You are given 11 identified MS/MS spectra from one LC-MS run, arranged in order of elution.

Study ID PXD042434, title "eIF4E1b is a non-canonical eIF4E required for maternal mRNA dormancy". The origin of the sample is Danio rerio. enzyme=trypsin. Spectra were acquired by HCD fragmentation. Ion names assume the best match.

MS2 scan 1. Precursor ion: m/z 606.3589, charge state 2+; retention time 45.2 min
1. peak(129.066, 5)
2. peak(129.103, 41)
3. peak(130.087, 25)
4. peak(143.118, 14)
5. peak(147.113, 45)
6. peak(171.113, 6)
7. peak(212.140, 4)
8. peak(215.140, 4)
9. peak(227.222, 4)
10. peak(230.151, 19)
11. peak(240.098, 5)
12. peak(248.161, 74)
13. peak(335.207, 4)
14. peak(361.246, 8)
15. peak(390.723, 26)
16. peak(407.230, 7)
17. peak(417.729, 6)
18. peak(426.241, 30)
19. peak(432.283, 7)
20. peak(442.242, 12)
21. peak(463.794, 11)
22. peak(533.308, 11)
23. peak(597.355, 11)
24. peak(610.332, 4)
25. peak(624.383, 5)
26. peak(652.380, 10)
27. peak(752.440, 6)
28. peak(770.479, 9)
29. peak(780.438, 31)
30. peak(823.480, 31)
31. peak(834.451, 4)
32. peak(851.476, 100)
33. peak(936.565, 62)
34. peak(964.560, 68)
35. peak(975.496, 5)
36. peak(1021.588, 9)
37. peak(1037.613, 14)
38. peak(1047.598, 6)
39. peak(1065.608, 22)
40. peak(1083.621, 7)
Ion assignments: y1 (147.113) | y2 (248.161) | y3 (361.246) | y4 (432.283) | y7 (770.479) | y8(2+) (463.794) | b2 (171.113) | b4 (442.242) | b6 (652.380) | b7 (780.438) | b7(2+) (390.723) | b8 (851.476) | b8(2+) (426.241) | b9 (964.560) | b10 (1065.608) | b10(2+) (533.308) | y1-H2O (129.103) | y1-NH3 (130.087) | y2-H2O (230.151) | b8-NH3 (834.451) | b8-NH3(2+) (417.729) | b10-H2O (1047.598) | a2 (143.118) | a6 (624.383) | a7 (752.440) | a8 (823.480) | a9 (936.565) | a10 (1037.613) | precursor-H2O(2+) (597.355) | internal IT (215.140)
Match: GLDRPLQAITK
Estimated confidence: very strong, 99%
Not ruled out: none
PTMs: none; Calculated monoisotopic mass: 1210.7034 Da; Error: -0.1 ppm; Intensity explained: 93%; Protein's organism: Danio rerio

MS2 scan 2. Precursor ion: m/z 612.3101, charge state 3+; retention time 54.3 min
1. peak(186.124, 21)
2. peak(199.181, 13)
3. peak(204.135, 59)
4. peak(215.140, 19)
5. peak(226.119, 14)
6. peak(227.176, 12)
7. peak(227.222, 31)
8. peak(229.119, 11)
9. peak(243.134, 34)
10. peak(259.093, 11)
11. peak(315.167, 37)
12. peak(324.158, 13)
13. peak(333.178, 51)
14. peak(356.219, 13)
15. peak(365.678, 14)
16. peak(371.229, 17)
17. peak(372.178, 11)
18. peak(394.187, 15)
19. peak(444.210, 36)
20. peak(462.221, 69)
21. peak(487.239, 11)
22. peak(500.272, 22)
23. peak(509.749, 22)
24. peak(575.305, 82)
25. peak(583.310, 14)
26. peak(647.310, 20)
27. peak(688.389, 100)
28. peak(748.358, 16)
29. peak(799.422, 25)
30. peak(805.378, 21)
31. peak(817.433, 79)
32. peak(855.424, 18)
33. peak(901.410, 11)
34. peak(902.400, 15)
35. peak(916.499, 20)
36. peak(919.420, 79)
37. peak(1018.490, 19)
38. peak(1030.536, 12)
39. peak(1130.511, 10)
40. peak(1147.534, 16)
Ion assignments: y2 (204.135) | y3 (333.178) | y4 (462.221) | y5 (575.305) | y6 (688.389) | y7 (817.433) | y8 (916.499) | y9 (1030.536) | b3 (371.229) | b4 (500.272) | b5 (647.310) | b5(2+) (324.158) | b6 (748.358) | b7 (805.378) | b8 (919.420) | b9 (1018.490) | b9(2+) (509.749) | b10 (1147.534) | y2-H2O (186.124) | y3-H2O (315.167) | y4-H2O (444.210) | y7-H2O (799.422) | b5-CH4SO (583.310) | b6-H2O(2+) (365.678) | b7-H2O(2+) (394.187) | b8-CH4SO (855.424) | b8-H2O (901.410) | b8-NH3 (902.400) | b10-NH3 (1130.511) | internal LL-CO (199.181) | internal LE-CO (215.140) | internal LL (227.176) | internal VE (229.119) | internal LE (243.134) | internal EE (259.093) | internal ELL (356.219) | internal LEE (372.178)
Match: KLEEM(+15.99)TGNVELLEEGK
Estimated confidence: very strong, 99%
Not ruled out: none
PTMs: oxidation on M5; Calculated monoisotopic mass: 1833.9030 Da; Error: +3.0 ppm; Intensity explained: 95%; Protein's organism: Danio rerio

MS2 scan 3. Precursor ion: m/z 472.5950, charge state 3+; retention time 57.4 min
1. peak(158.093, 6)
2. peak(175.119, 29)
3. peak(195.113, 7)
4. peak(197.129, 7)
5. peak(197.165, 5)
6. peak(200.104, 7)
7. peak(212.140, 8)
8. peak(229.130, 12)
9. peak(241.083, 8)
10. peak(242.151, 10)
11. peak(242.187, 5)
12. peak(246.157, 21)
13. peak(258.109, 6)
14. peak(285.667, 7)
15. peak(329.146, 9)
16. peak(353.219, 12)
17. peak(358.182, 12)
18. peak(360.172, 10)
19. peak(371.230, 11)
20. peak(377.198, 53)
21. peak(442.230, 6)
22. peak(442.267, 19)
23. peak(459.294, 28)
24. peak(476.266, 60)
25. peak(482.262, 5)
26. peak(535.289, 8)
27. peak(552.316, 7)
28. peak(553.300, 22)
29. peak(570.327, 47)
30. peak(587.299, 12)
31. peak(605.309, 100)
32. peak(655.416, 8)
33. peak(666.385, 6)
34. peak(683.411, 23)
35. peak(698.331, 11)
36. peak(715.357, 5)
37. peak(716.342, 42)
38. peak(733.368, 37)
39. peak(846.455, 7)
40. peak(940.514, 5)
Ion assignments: y1 (175.119) | y2 (246.157) | y3 (377.198) | y4 (476.266) | y5 (605.309) | y6 (733.368) | y7 (846.455) | b2 (242.187) | b3 (371.230) | b4 (442.267) | b5 (570.327) | b5(2+) (285.667) | b6 (683.411) | b8 (940.514) | y1-NH3 (158.093) | y2-NH3 (229.130) | y3-NH3 (360.172) | y5-H2O (587.299) | y6-H2O (715.357) | y6-NH3 (716.342) | y6-H2O(2+) (358.182) | b3-H2O (353.219) | b5-H2O (552.316) | b5-NH3 (553.300) | b6-NH3 (666.385) | a6 (655.416) | internal AQ (200.104) | internal QL (242.151) | internal QE (258.109) | internal EAQ (329.146) | internal LEAQ (442.230)
Match: KLEAQLQEVMAR
Estimated confidence: very strong, 99%
Not ruled out: none
PTMs: none; Calculated monoisotopic mass: 1414.7602 Da; Error: +2.1 ppm; Intensity explained: 87%; Protein's organism: Danio rerio

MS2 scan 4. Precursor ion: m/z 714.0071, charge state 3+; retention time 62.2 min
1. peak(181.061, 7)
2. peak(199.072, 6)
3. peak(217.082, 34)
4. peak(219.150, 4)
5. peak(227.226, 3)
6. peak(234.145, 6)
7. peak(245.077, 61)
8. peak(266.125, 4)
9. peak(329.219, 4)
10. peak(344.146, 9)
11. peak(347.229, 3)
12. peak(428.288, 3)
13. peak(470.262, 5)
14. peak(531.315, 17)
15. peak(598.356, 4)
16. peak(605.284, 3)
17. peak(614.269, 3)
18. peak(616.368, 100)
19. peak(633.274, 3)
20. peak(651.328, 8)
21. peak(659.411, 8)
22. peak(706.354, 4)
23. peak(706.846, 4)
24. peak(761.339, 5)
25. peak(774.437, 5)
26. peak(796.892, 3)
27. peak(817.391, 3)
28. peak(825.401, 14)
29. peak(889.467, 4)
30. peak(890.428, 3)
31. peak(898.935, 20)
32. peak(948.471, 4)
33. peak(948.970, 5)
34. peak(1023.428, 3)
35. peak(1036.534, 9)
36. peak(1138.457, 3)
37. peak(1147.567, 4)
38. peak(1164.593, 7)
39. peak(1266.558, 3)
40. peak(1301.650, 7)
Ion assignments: y2 (234.145) | y3 (347.229) | y5 (531.315) | y6 (659.411) | y7 (774.437) | y8 (889.467) | y9 (1036.534) | y10 (1164.593) | y11 (1301.650) | y11(2+) (651.328) | y13(2+) (796.892) | y14(2+) (825.401) | y15(2+) (898.935) | y16(2+) (948.471) | b2 (245.077) | b3 (344.146) | y3-H2O (329.219) | y10-NH3 (1147.567) | y12-H2O(2+) (706.354) | y12-NH3(2+) (706.846) | y15-NH3(2+) (890.428) | a2 (217.082) | internal QH (266.125) | y16(2+)+i (948.970)
Match: DEVFGYQHQFDDKPSLSK
Estimated confidence: very strong, 99%
Not ruled out: none
PTMs: none; Calculated monoisotopic mass: 2138.9909 Da; Error: +4.0 ppm; Intensity explained: 61%; Protein's organism: Danio rerio

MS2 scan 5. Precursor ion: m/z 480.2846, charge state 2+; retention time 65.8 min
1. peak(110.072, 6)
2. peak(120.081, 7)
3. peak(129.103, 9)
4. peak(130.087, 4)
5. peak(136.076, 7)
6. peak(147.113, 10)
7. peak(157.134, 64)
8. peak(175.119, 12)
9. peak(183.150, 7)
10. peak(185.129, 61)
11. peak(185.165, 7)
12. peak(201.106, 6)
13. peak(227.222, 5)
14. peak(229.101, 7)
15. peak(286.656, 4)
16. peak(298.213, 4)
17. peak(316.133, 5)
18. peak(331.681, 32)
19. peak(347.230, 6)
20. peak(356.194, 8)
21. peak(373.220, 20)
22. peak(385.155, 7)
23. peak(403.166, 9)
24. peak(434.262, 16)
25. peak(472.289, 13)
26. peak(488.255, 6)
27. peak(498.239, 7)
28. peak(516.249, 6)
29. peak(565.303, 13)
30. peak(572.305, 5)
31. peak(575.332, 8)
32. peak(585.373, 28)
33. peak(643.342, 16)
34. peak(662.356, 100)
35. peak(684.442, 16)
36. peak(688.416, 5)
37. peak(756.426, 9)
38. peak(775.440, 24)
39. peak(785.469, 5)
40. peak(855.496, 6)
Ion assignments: y1 (147.113) | y3 (347.230) | y4 (434.262) | y5 (565.303) | y6 (662.356) | y6(2+) (331.681) | y7 (775.440) | b2 (185.129) | b3 (298.213) | y1-H2O (129.103) | y1-NH3 (130.087) | a2 (157.134) | internal PM-CO (201.106) | internal PM (229.101) | internal PMS (316.133) | internal PMSS (403.166) | internal PMSSL (516.249)
Match: ALLPMSSLK
Estimated confidence: very strong, 99%
Not ruled out: none
PTMs: none; Calculated monoisotopic mass: 958.5521 Da; Error: +2.6 ppm; Intensity explained: 64%; Protein's organism: Danio rerio

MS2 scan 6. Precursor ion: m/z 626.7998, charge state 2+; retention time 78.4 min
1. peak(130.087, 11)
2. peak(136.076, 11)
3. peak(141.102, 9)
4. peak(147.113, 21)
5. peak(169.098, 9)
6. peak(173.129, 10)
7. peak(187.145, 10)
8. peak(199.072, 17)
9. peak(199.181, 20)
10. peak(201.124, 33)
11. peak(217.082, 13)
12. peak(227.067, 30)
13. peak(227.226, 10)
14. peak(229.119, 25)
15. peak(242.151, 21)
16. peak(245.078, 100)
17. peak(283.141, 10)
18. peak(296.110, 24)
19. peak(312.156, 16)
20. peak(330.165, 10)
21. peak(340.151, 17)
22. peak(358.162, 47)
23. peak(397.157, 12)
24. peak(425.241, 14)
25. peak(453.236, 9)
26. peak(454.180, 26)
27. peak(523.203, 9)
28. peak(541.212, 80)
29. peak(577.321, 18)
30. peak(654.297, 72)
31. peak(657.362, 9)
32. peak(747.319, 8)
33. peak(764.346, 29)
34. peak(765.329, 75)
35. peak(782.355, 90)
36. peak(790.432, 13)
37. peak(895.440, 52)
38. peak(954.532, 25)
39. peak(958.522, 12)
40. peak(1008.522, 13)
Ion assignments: y1 (147.113) | y2 (296.110) | y3 (397.157) | y4 (454.180) | y5 (541.212) | y6 (654.297) | y7 (782.355) | y8 (895.440) | y9 (1008.522) | b2 (245.078) | b3 (358.162) | y1-NH3 (130.087) | y5-H2O (523.203) | y7-H2O (764.346) | y7-NH3 (765.329) | b2-H2O (227.067) | b3-H2O (340.151) | b4-H2O (453.236) | a2 (217.082) | a3 (330.165) | internal IS-CO (173.129) | internal IS (201.124) | internal DL (229.119) | internal IQ (242.151)
Match: EDLIQISGTC[+45.9877]K
Estimated confidence: strong, 90%
Not ruled out: none
Protein's organism: Danio rerio

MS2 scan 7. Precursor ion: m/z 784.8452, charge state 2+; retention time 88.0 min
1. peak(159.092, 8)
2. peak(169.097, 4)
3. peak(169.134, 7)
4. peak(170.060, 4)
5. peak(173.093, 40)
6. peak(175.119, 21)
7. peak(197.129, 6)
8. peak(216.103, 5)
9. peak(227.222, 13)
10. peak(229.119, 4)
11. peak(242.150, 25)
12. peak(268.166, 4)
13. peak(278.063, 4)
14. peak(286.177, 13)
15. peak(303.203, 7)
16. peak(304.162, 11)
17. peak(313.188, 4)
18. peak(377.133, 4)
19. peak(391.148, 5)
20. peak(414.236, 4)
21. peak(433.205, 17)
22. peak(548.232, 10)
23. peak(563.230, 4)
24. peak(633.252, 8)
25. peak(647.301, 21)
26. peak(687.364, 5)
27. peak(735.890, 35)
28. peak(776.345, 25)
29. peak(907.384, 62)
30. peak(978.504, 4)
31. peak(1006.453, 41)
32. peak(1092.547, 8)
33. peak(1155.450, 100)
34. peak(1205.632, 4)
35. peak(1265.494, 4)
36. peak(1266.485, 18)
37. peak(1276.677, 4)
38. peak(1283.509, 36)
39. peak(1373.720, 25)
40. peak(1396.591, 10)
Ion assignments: y1 (175.119) | y2 (304.162) | y3 (433.205) | y4 (548.232) | y5 (647.301) | y6 (776.345) | y7 (907.384) | y8 (1006.453) | y9 (1155.450) | y10 (1283.509) | y11 (1396.591) | b2 (173.093) | b3 (286.177) | b4 (414.236) | b5 (563.230) | y10-H2O (1265.494) | y10-NH3 (1266.485) | y10-H2O(2+) (633.252) | b3-H2O (268.166) | internal EV (229.119) | internal LQ (242.150) | internal QC[+45.9877] (278.063) | internal ALQ (313.188) | internal QC[+45.9877]V (377.133) | internal LQC[+45.9877] (391.148)
Match: TALQC[+45.9877]VMEVDEER
Estimated confidence: strong, 90%
Not ruled out: none
Looks chimeric with: VPPAINQFTQALDR, 2+, precursor 785.42. Ions: b2 (197.129) | y8 (978.504) | y9 (1092.547) | y10 (1205.632) | y12 (1373.720)

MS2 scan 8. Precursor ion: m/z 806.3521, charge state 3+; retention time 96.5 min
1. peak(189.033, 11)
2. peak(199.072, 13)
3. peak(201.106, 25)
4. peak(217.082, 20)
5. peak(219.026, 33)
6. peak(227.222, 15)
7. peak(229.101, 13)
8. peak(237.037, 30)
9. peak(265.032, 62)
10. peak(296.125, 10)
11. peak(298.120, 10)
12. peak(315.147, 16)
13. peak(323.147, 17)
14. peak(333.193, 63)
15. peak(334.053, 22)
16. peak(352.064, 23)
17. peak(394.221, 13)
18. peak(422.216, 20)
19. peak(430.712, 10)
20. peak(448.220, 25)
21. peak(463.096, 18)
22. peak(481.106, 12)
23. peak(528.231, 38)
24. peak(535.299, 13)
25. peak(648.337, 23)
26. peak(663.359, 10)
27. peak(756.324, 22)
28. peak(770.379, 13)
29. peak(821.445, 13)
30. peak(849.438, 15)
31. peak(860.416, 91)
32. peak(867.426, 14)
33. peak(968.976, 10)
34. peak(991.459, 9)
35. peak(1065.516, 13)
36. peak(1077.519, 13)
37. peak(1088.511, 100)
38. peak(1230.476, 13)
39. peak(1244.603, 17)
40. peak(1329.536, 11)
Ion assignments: y2 (333.193) | y3 (448.220) | y5 (648.337) | y7 (860.416) | y7(2+) (430.712) | y8 (991.459) | y9 (1088.511) | y11 (1244.603) | y17(2+) (968.976) | b2 (265.032) | b3 (352.064) | b4 (481.106) | b11 (1230.476) | b12 (1329.536) | y16-NH3(2+) (867.426) | b3-H2O (334.053) | b4-H2O (463.096) | a2 (237.037) | internal SE-H2O (199.072) | internal PM-CO (201.106) | internal SE (217.082) | internal PM (229.101) | internal WQ (315.147) | internal GAHG (323.147) | internal PDTVD (528.231)
Match: C[+45.9877]DSEWQLGAHGVPMPDTVDWK
Estimated confidence: strong, 90%
Not ruled out: none
Protein's organism: Danio rerio

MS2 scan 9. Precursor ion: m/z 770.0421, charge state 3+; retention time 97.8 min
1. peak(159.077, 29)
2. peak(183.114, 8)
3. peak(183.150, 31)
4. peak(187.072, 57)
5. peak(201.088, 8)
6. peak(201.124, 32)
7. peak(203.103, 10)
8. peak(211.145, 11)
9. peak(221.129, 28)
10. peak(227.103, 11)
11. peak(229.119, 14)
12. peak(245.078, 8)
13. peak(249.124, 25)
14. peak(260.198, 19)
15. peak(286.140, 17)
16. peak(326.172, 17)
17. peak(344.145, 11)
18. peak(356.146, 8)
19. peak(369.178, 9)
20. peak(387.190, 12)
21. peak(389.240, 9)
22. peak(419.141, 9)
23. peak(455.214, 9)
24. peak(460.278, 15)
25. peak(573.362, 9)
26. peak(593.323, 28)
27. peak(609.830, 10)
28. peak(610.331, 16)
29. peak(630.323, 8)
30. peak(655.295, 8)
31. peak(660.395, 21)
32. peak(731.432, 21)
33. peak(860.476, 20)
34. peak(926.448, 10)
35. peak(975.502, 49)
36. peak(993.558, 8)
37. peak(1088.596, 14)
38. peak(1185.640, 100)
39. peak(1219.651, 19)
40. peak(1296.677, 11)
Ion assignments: y2 (260.198) | y3 (389.240) | y4 (460.278) | y5 (573.362) | y6 (660.395) | y7 (731.432) | y8 (860.476) | y9 (975.502) | y10 (1088.596) | y11 (1185.640) | y11(2+) (593.323) | b2 (187.072) | b3 (286.140) | b4 (387.190) | y12-NH3 (1296.677) | b4-H2O (369.178) | a2 (159.077) | internal VT-H2O (183.114) | internal PL-CO (183.150) | internal EA (201.088) | internal VT (201.124) | internal TT (203.103) | internal PL (211.145) | internal EV (229.119) | internal DE (245.078) | internal PLD (326.172) | internal PLDE (455.214)
Match: GEVTC[+45.9877]SVTTAQPLDEASLAELK
Estimated confidence: strong, 90%
Not ruled out: none
Protein's organism: Danio rerio

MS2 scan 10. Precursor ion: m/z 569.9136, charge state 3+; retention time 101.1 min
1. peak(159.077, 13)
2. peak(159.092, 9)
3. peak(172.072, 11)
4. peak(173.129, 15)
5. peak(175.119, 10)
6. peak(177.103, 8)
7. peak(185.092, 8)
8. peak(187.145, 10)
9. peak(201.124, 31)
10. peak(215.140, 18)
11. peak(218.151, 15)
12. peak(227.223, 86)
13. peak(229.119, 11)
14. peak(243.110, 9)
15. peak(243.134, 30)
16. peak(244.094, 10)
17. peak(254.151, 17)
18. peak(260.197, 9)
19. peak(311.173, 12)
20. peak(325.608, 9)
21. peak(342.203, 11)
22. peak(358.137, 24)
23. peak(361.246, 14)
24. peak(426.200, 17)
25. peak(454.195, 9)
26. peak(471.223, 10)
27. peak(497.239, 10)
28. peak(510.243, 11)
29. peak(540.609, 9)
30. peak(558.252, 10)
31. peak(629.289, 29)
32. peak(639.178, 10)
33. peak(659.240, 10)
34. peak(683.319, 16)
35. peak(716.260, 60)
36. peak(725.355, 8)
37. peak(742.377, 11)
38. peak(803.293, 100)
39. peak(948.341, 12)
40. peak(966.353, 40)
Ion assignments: y2 (260.197) | y3 (361.246) | y4 (510.243) | y5 (659.240) | y6 (716.260) | y7 (803.293) | y8 (966.353) | b2 (159.077) | b7 (629.289) | b8 (742.377) | y8-H2O (948.341) | b3-H2O (254.151) | b5-NH3 (426.200) | b6-NH3 (497.239) | b8-NH3 (725.355) | internal NG (172.072) | internal SL-CO (173.129) | internal TL-CO (187.145) | internal SL (201.124) | internal TL (215.140) | internal DI (229.119) | internal NGA (243.110) | internal GAD (244.094) | internal NGAD (358.137)
Match: ASLNGADIYSGC[+45.9877]C[+45.9877]TLK
Estimated confidence: strong, 90%
Not ruled out: none

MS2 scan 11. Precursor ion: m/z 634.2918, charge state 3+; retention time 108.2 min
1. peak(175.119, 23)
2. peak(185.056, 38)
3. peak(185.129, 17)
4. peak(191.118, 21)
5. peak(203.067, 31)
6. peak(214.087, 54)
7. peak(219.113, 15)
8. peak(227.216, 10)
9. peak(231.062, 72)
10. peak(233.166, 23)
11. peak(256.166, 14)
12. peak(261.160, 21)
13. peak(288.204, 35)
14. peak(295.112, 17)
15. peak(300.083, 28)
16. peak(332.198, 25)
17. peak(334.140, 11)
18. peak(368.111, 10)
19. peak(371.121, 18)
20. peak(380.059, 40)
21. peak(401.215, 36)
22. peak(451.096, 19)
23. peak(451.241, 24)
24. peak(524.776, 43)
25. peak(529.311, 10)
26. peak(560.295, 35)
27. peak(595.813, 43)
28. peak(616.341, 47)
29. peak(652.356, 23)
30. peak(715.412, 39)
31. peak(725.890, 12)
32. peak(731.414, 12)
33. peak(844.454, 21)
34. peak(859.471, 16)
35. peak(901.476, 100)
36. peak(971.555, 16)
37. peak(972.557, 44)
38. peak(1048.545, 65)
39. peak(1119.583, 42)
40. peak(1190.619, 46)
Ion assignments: y1 (175.119) | y3 (401.215) | y4 (529.311) | y5 (616.341) | y6 (715.412) | y7 (844.454) | y8 (901.476) | y8(2+) (451.241) | y9 (1048.545) | y9(2+) (524.776) | y10 (1119.583) | y10(2+) (560.295) | y11 (1190.619) | y11(2+) (595.813) | y12(2+) (652.356) | y13(2+) (725.890) | b2 (231.062) | b3 (380.059) | b4 (451.096) | a2 (203.067) | internal LA (185.129) | internal AF-CO (191.118) | internal AF (219.113) | internal FL-CO (233.166) | internal LAA (256.166) | internal FL (261.160) | internal AFL (332.198) | internal FGE (334.140) | internal C[+45.9877]AF (368.111)
Match: DDC[+45.9877]AFLAAFGEVSKPER
Estimated confidence: strong, 90%
Not ruled out: none
Protein's organism: Danio rerio